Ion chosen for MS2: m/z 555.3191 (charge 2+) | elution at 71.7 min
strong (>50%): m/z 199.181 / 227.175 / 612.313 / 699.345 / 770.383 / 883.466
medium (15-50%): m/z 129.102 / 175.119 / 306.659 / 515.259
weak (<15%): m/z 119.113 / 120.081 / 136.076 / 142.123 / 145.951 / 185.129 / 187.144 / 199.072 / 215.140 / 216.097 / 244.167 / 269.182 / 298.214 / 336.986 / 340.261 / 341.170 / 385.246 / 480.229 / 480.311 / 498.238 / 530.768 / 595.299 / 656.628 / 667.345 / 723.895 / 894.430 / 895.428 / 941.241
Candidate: LLLASPPNER
Est. probability: 99%
Monoisotopic mass: 1108.6241 Da
Mass error: -0.4 ppm
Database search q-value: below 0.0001
Species: Homo sapiens
Residues whose order the peaks leave open: P7-E9
Annotation: y1 at 175.12, int(LA) at 185.13, a2 at 199.18, b2 at 227.18, int(LLA) at 298.21, y5^2 at 306.66, b3 at 340.26, y6-18^2 at 341.17, int(LLAS) at 385.25, y4-17 at 498.24, y4 at 515.26, y5 at 612.31, y6 at 699.35, y7 at 770.38, y8 at 883.47

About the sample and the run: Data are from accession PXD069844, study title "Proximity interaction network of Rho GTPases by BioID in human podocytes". This sample is of Homo sapiens origin. Proteins were proteolysed with trypsin. Acquisition instrument: Orbitrap Fusion.